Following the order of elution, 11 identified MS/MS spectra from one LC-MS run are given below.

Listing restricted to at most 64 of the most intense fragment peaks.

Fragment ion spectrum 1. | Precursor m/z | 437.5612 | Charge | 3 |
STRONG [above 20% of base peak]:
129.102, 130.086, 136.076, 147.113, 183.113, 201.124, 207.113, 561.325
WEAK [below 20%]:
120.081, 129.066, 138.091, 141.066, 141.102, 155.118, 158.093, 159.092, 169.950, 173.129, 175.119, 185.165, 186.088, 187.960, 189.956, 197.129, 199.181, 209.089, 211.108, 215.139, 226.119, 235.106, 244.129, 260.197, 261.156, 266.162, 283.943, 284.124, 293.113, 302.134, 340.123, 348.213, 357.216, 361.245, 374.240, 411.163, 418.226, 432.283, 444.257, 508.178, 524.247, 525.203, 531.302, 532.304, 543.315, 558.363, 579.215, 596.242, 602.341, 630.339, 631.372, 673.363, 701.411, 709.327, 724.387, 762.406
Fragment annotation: {"y1-H2O": 129.102, "y1-NH3": 130.086, "y1": 147.113, "a2": 201.124, "b2-H2O": 211.108, "y2-NH3": 244.129, "y2": 261.156, "y6(2+)": 348.213, "y3-NH3": 357.216, "y3": 374.240, "y5": 558.363}
Proposed peptides:
* EVANSDHAILNK - fairly confident
Modifications: none | Monoisotopic mass: 1309.6626 Da | Species: Treponema denticola | Order not shown by the fragments: E1-D6, A8-I9

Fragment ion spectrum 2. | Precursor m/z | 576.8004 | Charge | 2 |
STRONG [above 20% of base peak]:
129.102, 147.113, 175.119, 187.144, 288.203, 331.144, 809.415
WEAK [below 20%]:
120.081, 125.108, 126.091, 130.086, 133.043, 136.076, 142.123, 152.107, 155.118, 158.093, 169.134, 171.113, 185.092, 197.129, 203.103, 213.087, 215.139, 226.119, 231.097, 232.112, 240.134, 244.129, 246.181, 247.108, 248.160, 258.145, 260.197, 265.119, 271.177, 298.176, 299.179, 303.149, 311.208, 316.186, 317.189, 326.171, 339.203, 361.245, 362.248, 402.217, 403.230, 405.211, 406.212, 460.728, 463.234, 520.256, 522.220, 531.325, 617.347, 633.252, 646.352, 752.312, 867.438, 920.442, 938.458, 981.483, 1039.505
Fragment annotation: {"immonium Y": 136.076, "y1-NH3": 158.093, "y1": 175.119, "a2": 187.144, "b2-H2O": 197.129, "int(TE-CO)": 203.103, "int(TE-H2O)": 213.087, "b2": 215.139, "int(TE)": 231.097, "int(DK)": 244.129, "y2-NH3": 271.177, "y2": 288.203, "a3": 316.186, "b3-H2O": 326.171, "y3": 403.230, "y6(2+)": 405.211, "y7-H2O(2+)": 460.728, "y8(2+)": 520.256, "int(YDKD)": 522.220, "y4": 531.325, "y5": 646.352, "y6": 809.415, "y7-H2O": 920.442, "y7": 938.458, "y8": 1039.505}
Proposed peptides:
* ITEYDKDIR - confident
Modifications: none | Monoisotopic mass: 1151.5823 Da | Species: Treponema denticola | Order not shown by the fragments: none

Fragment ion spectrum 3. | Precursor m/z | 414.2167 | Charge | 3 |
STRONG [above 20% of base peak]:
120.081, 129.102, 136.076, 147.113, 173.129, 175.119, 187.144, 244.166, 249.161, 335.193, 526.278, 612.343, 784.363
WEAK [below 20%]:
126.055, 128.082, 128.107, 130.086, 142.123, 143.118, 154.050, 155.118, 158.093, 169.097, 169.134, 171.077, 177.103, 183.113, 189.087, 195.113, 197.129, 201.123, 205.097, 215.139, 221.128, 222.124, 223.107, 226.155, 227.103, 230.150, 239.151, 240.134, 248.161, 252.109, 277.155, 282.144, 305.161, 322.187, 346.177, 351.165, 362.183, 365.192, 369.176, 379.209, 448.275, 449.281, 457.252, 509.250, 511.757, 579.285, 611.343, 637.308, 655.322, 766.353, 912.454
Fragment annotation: {"immonium F": 120.081, "y1-NH3": 158.093, "a2": 173.129, "y1": 175.119, "b2-H2O": 183.113, "b2": 201.123, "y2-NH3": 305.161, "y2": 322.187, "y3-NH3": 362.183, "y3": 379.209, "y4-NH3": 509.250, "y8-H2O(2+)": 511.757, "y4": 526.278, "y5-H2O": 637.308, "y5": 655.322, "y6-H2O": 766.353, "y6": 784.363, "y7": 912.454}
Proposed peptides:
* TVQKEEFGFR - confident
Modifications: none | Monoisotopic mass: 1239.6248 Da | Species: Treponema denticola | Order not shown by the fragments: T1-V2

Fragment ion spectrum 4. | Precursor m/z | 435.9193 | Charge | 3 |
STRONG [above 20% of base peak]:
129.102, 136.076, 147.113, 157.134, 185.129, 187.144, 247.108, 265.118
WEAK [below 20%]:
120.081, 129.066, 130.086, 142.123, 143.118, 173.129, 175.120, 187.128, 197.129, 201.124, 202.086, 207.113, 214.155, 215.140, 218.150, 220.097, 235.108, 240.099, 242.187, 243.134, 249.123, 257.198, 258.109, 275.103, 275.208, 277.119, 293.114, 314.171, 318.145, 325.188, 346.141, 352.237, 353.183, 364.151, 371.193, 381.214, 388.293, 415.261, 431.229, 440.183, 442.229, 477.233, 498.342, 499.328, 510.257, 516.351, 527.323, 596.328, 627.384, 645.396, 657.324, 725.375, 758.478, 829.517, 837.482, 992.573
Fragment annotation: {"y1-H2O": 129.102, "y1-NH3": 130.086, "immonium Y": 136.076, "y1": 147.113, "a2": 157.134, "b2": 185.129, "int(YA-CO)": 207.113, "int(LE-CO)": 215.140, "int(YA)": 235.108, "int(EQ-H2O)": 240.099, "int(IK)": 242.187, "int(LE)": 243.134, "y2-H2O": 257.198, "int(EQ)": 258.109, "int(EY-CO)": 265.118, "int(EY-H2O)": 275.103, "y2": 275.208, "int(EY)": 293.114, "b3": 314.171, "int(EYA-H2O)": 346.141, "int(IEQ-H2O)": 353.183, "int(EYA)": 364.151, "int(IEQ)": 371.193, "y3": 388.293, "y7(2+)": 415.261, "int(AIEQ)": 442.229, "b4": 477.233, "y4-H2O": 498.342, "y4-NH3": 499.328, "y4": 516.351, "y5-H2O": 627.384, "y5": 645.396, "y6": 758.478, "y7": 829.517, "y8": 992.573}
Proposed peptides:
* ALEYAIEQIKK - confident
Modifications: none | Monoisotopic mass: 1304.7340 Da | Species: Treponema denticola | Order not shown by the fragments: A1-L2

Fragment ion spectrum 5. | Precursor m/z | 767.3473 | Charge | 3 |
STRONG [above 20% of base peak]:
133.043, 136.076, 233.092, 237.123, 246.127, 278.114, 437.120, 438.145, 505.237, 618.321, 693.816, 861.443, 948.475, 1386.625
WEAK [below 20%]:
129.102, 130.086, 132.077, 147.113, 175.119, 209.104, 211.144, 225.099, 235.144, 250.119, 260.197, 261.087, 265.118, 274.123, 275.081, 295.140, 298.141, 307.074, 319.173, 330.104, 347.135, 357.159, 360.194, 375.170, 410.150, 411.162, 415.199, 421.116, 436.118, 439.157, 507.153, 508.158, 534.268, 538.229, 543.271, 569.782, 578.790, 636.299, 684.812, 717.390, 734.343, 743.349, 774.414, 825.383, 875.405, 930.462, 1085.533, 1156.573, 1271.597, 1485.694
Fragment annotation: {"immonium C(cam)": 133.043, "immonium Y": 136.076, "y1": 175.119, "int(AH)": 209.104, "int(HS)": 225.099, "int(TY-CO)": 237.123, "int(C(+57.02)L-CO)": 246.127, "a2": 250.119, "b2-NH3": 261.087, "int(TY)": 265.118, "int(C(+57.02)L)": 274.123, "int(NC(+57.02))": 275.081, "b2": 278.114, "y3": 319.173, "int(C(+57.02)LT-H2O)": 357.159, "int(C(+57.02)LT)": 375.170, "a3": 410.150, "int(DAHS)": 411.162, "b3-NH3": 421.116, "b3": 438.145, "int(DDAH)": 439.157, "y5": 505.237, "y11-H2O(2+)": 534.268, "y11(2+)": 543.271, "y12-H2O(2+)": 569.782, "y12(2+)": 578.790, "y6": 618.321, "y13(2+)": 636.299, "y14-H2O(2+)": 684.812, "y14(2+)": 693.816, "y7": 717.390, "y15-H2O(2+)": 734.343, "y15(2+)": 743.349, "y8": 774.414, "y9": 861.443, "y17(2+)": 875.405, "y10-H2O": 930.462, "y10": 948.475, "y11": 1085.533, "y12": 1156.573, "y13": 1271.597, "y14": 1386.625, "y15": 1485.694}
Proposed peptides:
* YNC(+57.02)LTYVDDAHSSGVLGESGR - confident
Modifications: carbamidomethylation on C3 | Monoisotopic mass: 2299.0175 Da | Species: Treponema denticola | Order not shown by the fragments: Y1-N2, T5-Y6, G17-E18, S19-G20

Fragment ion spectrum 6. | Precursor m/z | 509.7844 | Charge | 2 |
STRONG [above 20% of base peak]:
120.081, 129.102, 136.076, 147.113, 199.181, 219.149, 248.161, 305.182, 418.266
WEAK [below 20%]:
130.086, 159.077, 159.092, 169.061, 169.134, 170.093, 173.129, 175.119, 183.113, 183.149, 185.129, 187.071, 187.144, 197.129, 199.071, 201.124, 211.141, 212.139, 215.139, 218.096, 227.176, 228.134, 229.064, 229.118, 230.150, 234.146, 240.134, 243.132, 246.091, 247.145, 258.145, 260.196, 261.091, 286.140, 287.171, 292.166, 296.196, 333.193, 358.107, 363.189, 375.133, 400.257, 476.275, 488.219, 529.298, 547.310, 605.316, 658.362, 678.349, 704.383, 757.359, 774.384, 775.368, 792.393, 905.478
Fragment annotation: {"y1-H2O": 129.102, "y1-NH3": 130.086, "y1": 147.113, "a2": 199.181, "y4-NH3(2+)": 201.124, "b2": 227.176, "y2-H2O": 230.150, "y2": 248.161, "y3-H2O": 287.171, "y3": 305.182, "int(NME)": 375.133, "y4-H2O": 400.257, "y4": 418.266, "int(LNME)": 488.219, "y5-H2O": 529.298, "y5": 547.310, "y6": 678.349, "y7-H2O": 774.384, "y7-NH3": 775.368, "y7": 792.393, "y8": 905.478}
Proposed peptides:
* LLNMELGTK - confident
Modifications: none | Monoisotopic mass: 1017.5529 Da | Species: Treponema denticola | Order not shown by the fragments: none

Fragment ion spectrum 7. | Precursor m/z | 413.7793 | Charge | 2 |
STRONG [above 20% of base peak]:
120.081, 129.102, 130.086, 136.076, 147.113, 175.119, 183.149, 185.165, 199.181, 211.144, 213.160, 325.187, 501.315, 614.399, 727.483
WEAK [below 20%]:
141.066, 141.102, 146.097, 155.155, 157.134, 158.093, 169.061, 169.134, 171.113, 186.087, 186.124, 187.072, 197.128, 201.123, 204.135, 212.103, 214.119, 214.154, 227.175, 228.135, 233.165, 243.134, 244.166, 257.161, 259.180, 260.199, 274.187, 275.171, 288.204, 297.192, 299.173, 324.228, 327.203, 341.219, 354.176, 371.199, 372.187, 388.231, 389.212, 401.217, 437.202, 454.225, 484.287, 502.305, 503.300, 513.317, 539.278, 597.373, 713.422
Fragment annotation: {"y1-NH3": 158.093, "y1": 175.119, "a2": 185.165, "b2": 213.160, "y2-NH3": 257.161, "y2": 274.187, "int(LNV)": 327.203, "int(LLN)": 341.219, "y3": 388.231, "y4-NH3": 484.287, "y4": 501.315, "y5-NH3": 597.373, "y5": 614.399, "y6": 727.483}
Proposed peptides:
* VLLLNVR - confident
Modifications: none | Monoisotopic mass: 825.5436 Da | Species: Treponema denticola | Order not shown by the fragments: none

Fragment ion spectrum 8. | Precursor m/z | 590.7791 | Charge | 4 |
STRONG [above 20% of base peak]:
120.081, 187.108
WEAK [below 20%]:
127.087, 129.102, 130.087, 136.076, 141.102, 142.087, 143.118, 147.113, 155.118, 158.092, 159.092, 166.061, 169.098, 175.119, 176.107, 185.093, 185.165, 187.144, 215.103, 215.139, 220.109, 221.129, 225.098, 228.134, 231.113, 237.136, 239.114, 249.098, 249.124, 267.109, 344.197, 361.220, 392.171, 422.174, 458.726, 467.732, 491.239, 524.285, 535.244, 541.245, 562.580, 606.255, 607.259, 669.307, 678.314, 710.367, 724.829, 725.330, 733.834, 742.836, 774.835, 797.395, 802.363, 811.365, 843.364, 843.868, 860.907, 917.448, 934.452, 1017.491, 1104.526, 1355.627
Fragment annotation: {"immonium F": 120.081, "immonium Y": 136.076, "y1-NH3": 158.092, "immonium W": 159.092, "y1": 175.119, "a2": 187.108, "int(TL-CO)": 187.144, "b2": 215.103, "int(TL)": 215.139, "int(FT-CO)": 221.129, "int(HS)": 225.098, "int(FT-H2O)": 231.113, "int(VH)": 237.136, "int(HE-CO)": 239.114, "int(HE-H2O)": 249.098, "int(FT)": 249.124, "int(HE)": 267.109, "y3-NH3": 344.197, "y3": 361.220, "y7-H2O(2+)": 458.726, "y7(2+)": 467.732, "y4": 524.285, "y8(2+)": 541.245, "y14(3+)": 562.580, "y5": 710.367, "y13-CH4SO(2+)": 742.836, "y13(2+)": 774.835, "y6": 797.395, "y14-CH4SO(2+)": 811.365, "y14(2+)": 843.364, "y14(2+)+i": 843.868, "y7": 934.452, "y8-CH4SO": 1017.491, "y9-CH4SO": 1104.526, "y12-CH4SO": 1355.627}
Proposed peptides:
* DVFTLVHEGGHSM(+15.99)HSWYSVR - confident
Modifications: oxidation on M13 | Monoisotopic mass: 2359.0804 Da | Species: Treponema denticola | Order not shown by the fragments: D1-V2, F3-V6, E8-S12, S18-V19

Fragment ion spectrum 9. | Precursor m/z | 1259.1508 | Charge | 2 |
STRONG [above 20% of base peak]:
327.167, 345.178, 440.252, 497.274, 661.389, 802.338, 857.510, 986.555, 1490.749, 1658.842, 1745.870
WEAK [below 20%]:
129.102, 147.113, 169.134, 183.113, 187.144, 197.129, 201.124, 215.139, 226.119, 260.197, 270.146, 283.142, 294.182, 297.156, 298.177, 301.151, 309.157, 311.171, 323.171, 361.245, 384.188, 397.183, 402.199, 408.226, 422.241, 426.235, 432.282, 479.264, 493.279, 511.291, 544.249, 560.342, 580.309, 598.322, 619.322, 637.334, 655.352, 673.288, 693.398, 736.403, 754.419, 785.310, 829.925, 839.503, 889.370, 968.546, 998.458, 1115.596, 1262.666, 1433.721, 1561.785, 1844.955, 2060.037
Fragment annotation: {"y1-H2O": 129.102, "y1": 147.113, "int(PV-CO)": 169.134, "int(VT-H2O)": 183.113, "int(TI-CO)": 187.144, "int(PV)": 197.129, "int(VT)": 201.124, "int(TI)": 215.139, "b3-H2O": 226.119, "y2": 260.197, "int(PAGG)": 283.142, "int(PVT)": 298.177, "int(TQA)": 301.151, "b4-H2O": 327.167, "b4": 345.178, "y3": 361.245, "int(PAGGN)": 397.183, "int(TQAT)": 402.199, "int(PVTQ)": 426.235, "y4": 432.282, "b5-H2O": 440.252, "b6-H2O": 497.274, "int(PAGGNF)": 544.249, "y5": 560.342, "int(PVTQAT)": 598.322, "y6": 661.389, "y16(2+)": 829.925, "y8-H2O": 839.503, "y8": 857.510, "y9-H2O": 968.546, "y9": 986.555, "y10": 1115.596, "y11": 1262.666, "y13": 1433.721, "y14": 1490.749, "y15": 1561.785, "y16": 1658.842, "y17": 1745.870, "y18": 1844.955, "y21": 2060.037}
Proposed peptides:
* GSVTIGGTVSPAGGNFEEPVTQATLK - confident
Modifications: none | Monoisotopic mass: 2516.2758 Da | Species: Treponema denticola | Order not shown by the fragments: G1-T4, G6-T8, G14-N15, P19-V20

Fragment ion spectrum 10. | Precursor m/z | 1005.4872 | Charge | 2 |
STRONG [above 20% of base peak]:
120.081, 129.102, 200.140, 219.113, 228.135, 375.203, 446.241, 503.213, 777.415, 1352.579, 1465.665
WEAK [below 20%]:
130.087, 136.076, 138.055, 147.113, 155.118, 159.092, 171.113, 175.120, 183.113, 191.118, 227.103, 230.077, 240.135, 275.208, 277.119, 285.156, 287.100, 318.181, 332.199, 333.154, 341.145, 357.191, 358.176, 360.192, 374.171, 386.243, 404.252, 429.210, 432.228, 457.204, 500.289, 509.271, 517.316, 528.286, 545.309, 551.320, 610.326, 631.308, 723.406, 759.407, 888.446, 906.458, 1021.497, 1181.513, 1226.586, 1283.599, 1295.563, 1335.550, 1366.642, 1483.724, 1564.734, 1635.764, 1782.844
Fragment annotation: {"immonium F": 120.081, "y1-H2O": 129.102, "y1-NH3": 130.087, "y1": 147.113, "int(AV)": 171.113, "int(FA-CO)": 191.118, "a2": 200.140, "int(FA)": 219.113, "int(EP)": 227.103, "b2": 228.135, "y2": 275.208, "int(EF)": 277.119, "int(LGN)": 285.156, "int(FAV)": 318.181, "int(IFA)": 332.199, "b3-H2O": 357.191, "b3-NH3": 358.176, "int(PEF)": 374.171, "b3": 375.203, "y3-H2O": 386.243, "y3": 404.252, "b4-NH3": 429.210, "b4": 446.241, "int(EPEF)": 503.213, "a5": 517.316, "b5-NH3": 528.286, "b5": 545.309, "y4": 551.320, "int(PEFEK)": 631.308, "y6-H2O": 759.407, "y6": 777.415, "y7-H2O": 888.446, "y7": 906.458, "y9": 1181.513, "y10": 1295.563, "y11-NH3": 1335.550, "y11": 1352.579, "y12": 1465.665, "y13": 1564.734, "y14": 1635.764, "y15": 1782.844}
Proposed peptides:
* NIFAVLGNC(+57.02)DEPEFEKK - confident
Modifications: carbamidomethylation on C9 | Monoisotopic mass: 2008.9564 Da | Species: Treponema denticola | Order not shown by the fragments: N1-I2, C9-D10, P12-E13

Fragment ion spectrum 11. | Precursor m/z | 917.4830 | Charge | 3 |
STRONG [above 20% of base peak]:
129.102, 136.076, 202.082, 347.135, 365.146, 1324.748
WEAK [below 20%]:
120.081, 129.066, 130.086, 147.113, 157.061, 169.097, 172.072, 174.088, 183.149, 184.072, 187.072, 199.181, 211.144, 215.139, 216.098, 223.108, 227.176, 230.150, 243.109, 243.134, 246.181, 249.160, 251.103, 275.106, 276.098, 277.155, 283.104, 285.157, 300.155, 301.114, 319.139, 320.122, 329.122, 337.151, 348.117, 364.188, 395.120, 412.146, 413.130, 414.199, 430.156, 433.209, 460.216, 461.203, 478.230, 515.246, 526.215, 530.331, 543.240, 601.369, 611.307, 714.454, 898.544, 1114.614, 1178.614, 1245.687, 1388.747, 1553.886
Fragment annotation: {"int(AG)": 129.066, "y1-H2O": 129.102, "y1-NH3": 130.086, "immonium Y": 136.076, "y1": 147.113, "int(NG)": 172.072, "a2": 174.088, "int(PL-CO)": 183.149, "b2-H2O": 184.072, "int(GE)": 187.072, "int(LI-CO)": 199.181, "b2": 202.082, "int(PL)": 211.144, "int(IT)": 215.139, "int(SY-CO)": 223.108, "int(LI)": 227.176, "int(TK)": 230.150, "int(AGN)": 243.109, "int(IE)": 243.134, "y2": 246.181, "int(YL-CO)": 249.160, "int(SY)": 251.103, "int(YL)": 277.155, "int(ENG-H2O)": 283.104, "int(GNI)": 285.157, "int(GEI)": 300.155, "int(ENG)": 301.114, "a3": 337.151, "b3-H2O": 347.135, "b3-NH3": 348.117, "int(SYL)": 364.188, "b3": 365.146, "int(IENG)": 414.199, "int(ENGE)": 430.156, "int(TM(+15.99)IA)": 433.209, "b4-H2O": 460.216, "b4-NH3": 461.203, "b4": 478.230, "y5": 530.331, "y6": 601.369, "y7": 714.454, "y11-CH4SO": 1114.614, "y11": 1178.614, "y13-CH4SO": 1324.748, "y13": 1388.747, "y15-CH4SO": 1553.886}
Proposed peptides:
* NSYLIENGEITKPLSETM(+15.99)IAGNIVK - fairly confident
Modifications: oxidation on M18 | Monoisotopic mass: 2749.4208 Da | Species: Treponema denticola | Order not shown by the fragments: N1-S2, I5-K12, P13-L14, S15-M18, G21-I23

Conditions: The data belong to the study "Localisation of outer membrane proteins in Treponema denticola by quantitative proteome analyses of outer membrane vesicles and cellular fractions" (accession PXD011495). Taxonomy: Treponema denticola ATCC 35405. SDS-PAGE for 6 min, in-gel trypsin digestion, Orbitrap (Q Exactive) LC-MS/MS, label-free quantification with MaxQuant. Conditions of this sample: strain: ATCC 35405. Protease: trypsin. Mass spectrometer: Q Exactive. Fragmentation method: HCD.